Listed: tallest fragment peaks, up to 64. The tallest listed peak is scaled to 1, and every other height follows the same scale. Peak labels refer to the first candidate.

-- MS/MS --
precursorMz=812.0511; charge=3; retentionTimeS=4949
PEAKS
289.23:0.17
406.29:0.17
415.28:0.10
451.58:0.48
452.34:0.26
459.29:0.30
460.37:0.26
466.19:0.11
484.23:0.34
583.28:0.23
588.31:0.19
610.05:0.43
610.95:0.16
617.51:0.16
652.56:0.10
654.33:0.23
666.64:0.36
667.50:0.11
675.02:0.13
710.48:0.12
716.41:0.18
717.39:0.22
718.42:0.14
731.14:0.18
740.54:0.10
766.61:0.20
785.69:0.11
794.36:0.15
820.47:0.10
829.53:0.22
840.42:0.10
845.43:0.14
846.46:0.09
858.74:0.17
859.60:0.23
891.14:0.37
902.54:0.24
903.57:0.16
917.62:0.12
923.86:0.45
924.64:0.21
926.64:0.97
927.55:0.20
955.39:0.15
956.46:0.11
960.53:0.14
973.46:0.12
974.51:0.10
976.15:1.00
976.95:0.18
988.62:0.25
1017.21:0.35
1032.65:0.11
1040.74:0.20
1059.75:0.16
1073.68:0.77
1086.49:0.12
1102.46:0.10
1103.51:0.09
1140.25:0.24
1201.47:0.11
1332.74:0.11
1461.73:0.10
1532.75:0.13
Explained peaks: y4 = 484.23 | y5 = 583.28 | y6 = 654.33 | y7 = 840.42 | y8 = 955.39 | y9 = 1086.49 | y10 = 1201.47 | y17 2+ = 973.46 | b4 = 716.41 | b5 = 829.53 | b6 = 960.53 | b9 2+ = 617.51 | b10 2+ = 675.02 | b11 2+ = 740.54 | b13 2+ = 891.14 | b14 2+ = 926.64 | b15 2+ = 976.15 | b16 2+ = 1040.74 | b18 2+ = 1140.25 | y4-H2O = 466.19 | b11-H2O = 1461.73 | b14-H2O 2+ = 917.62 | y8 iso1 = 956.46
Interpretation: [TMTpro]-SPNIIMSDADMDWAVEQAH (fairly confident)
Molecular formula: C98[13C]7H161N25[15N]2O35S2
Error: +2.0 ppm
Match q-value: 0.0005
Protein's organism: Homo sapiens
Neutral mass: 2433.131 Da

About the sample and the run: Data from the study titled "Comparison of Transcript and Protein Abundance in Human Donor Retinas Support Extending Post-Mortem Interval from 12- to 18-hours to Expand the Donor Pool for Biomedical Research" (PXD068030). The sample under study is from Homo sapiens. Protease for the digest: trypsin. Fragmentation was carried out by CID, with Orbitrap Eclipse as the instrument. The fragment scans are low resolution (about ±0.5 m/z).